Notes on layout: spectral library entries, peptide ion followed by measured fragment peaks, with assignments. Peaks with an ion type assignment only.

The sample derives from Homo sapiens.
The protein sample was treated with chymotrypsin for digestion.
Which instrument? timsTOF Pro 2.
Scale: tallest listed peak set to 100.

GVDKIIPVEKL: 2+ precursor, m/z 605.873
470.318, 10.1 y(8)++
527.853, 20.3 y(9)++
528.358, 24.9 y(9)++ M+1
567.370, 12.5 y(5)-H2O
585.355, 9.2 y(5)
596.896, 25.9 prec-H2O++
597.388, 21.0 prec-NH3++
626.407, 100.0 b(6)
680.448, 8.5 y(6)-H2O
698.458, 34.2 y(6)
811.536, 22.5 y(7)
822.516, 44.4 b(8)
939.630, 8.7 y(8)
951.549, 55.2 b(9)
Conf.: very strong, 99%